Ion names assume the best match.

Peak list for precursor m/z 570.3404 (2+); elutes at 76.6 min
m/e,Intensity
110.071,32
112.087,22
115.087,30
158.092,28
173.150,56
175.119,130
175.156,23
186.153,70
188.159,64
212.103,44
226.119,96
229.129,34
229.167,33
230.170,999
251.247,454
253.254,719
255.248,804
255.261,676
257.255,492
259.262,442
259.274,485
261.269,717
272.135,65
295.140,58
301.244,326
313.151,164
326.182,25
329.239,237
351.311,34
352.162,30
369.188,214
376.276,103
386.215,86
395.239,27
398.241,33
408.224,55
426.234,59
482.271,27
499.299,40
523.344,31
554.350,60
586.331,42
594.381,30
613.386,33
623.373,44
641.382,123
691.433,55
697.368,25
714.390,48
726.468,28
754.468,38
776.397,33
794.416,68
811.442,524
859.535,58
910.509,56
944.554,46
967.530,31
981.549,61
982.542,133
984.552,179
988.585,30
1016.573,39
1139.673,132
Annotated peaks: 175.119 is y1 +R, 386.215 is y3 +PN, 499.299 is y4 +L, 586.331 is y5 +S, 714.390 is y6 +Q, 811.442 is y7 +P, 329.239 is b1 +(tmt)-V, 554.350 is b3 +PQ, 641.382 is b4 +S, 754.468 is b5 +L, 158.092 is y1-NH3, 272.135 is y2-NH3, 369.188 is y3-NH3, 482.271 is y4-NH3, 697.368 is y6-NH3, 794.416 is y7-NH3, 623.373 is b4-H2O, 301.244 is a1, 613.386 is a4, 726.468 is a5, 1139.673 is parent, 295.140 is int(PQS-H2O), 313.151 is int(PQS), 426.234 is int(PQSL), 112.087 is Imm-R-NH3, 230.170 is cleaved tag
Peptide call: (tmt)-VPQSLPNR
Match confidence: very high
Mods: a TMT 6/10/11-plex tag on the N-terminus; Precursor mass error: +0.1 ppm; Matched intensity: 36%; Bonds covered: 6 of 7; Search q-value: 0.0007; Protein match: Uncharacterized protein (MGAL_10B020945, A0A8B6FME8); Species: Mytilus galloprovincialis

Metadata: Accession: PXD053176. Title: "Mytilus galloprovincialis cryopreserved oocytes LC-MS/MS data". The sample derives from Mytilus galloprovincialis. Experimental condition: material: oocytes; multiplexed conditions: seawater control, DMSO 1.5 M, ethylene glycol 1.5 M, each cryoprotectant with flash freezing or monitored slow freezing; fraction: 5. Proteins were digested with trypsin. Analysis was carried out on LTQ Orbitrap Elite.